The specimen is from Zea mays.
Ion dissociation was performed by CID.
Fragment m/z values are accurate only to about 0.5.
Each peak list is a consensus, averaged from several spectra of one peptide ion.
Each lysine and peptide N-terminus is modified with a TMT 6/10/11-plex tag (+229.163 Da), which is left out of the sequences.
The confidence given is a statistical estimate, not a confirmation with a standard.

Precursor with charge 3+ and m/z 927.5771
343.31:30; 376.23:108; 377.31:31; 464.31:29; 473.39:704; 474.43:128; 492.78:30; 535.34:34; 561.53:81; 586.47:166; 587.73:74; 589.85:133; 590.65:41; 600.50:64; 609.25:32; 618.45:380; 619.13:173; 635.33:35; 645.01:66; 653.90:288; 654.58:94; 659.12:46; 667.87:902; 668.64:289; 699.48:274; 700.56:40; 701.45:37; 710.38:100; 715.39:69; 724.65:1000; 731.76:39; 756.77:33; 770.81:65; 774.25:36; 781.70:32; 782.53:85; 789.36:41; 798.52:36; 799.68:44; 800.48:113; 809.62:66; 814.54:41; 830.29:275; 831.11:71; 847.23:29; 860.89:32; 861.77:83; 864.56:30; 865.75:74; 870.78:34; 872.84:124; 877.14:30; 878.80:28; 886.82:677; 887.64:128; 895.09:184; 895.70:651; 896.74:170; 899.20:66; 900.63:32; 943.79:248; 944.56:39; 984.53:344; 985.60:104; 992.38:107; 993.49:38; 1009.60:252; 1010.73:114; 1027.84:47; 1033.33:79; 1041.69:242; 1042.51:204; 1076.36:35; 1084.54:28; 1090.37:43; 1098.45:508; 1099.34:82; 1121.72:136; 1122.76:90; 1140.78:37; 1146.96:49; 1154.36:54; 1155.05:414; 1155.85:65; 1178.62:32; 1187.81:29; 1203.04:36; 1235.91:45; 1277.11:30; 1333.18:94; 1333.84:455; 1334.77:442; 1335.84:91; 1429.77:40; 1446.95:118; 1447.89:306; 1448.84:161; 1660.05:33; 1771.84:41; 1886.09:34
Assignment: LLSGVTIAHGGVLPNINPVLLPK
ID confidence: 99%
Formula: C124[13C]8H224N30[15N]2O32 | Explained intensity: 70% | Bonds covered: 17 of 22
Ion assignments:
- 376.23: y1
- 473.39: y2
- 586.47: y3
- 798.52: y5
- 895.70: y6
- 1009.60: y7
- 1122.76: y8
- 619.13: y9²⁺
- 1333.84: y10
- 1446.95: y11
- 1660.05: y14
- 899.20: y15²⁺
- 343.31: b1
- 600.50: b4
- 800.48: b6
- 984.53: b8
- 1121.72: b9
- 561.53: b9²⁺
- 1178.62: b10
- 589.85: b10²⁺
- 618.45: b11²⁺
- 667.87: b12²⁺
- 1447.89: b13
- 724.65: b13²⁺
- 886.82: b16²⁺
- 1886.09: b17
- 943.79: b17²⁺
- 992.38: b18²⁺
- 1098.45: b20²⁺
- 1155.05: b21²⁺
- 782.53: b6-H2O
- 699.48: y4 or b5
- 830.29: b15²⁺ or y14²⁺
- 1041.69: y18²⁺ or b19²⁺
- 377.31: y1 13C
- 474.43: y2 13C
- 896.74: y6 13C
- 985.60: b8 13C
- 1010.73: y7 13C
- 1448.84: b13 13C